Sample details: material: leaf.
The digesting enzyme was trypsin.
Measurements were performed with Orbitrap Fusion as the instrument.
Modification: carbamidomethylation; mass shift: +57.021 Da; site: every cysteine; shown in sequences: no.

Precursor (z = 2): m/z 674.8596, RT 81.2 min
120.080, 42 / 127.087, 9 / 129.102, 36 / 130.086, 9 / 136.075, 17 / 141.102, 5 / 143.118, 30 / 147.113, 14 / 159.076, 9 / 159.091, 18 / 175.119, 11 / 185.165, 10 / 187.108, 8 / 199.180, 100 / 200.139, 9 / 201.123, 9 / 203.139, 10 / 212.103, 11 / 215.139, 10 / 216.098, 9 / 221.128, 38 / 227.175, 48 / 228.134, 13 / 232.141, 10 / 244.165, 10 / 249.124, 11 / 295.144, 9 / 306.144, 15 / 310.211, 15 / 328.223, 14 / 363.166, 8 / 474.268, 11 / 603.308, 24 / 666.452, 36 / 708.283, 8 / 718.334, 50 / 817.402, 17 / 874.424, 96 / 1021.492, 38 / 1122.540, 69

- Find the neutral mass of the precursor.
  The value is 1347.705 Da, the product of (m/z − 1.00728) and 2.

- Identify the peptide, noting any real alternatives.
  LITFGVDELEGR 99%

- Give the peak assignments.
  175.119 → y1
232.141 → y2
474.268 → y4
603.308 → y5
718.334 → y6
817.402 → y7
874.424 → y8
1021.492 → y9
1122.540 → y10
227.175 → b2
328.223 → b3
310.211 → b3-H2O
199.180 → a2
215.139 → internal IT
221.128 → internal TF-CO
249.124 → internal TF
306.144 → internal TFG
120.080 → immonium F

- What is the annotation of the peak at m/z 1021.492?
  m/z 1021.492: y9, the last 9 residues (FGVDELEGR), charge 1+.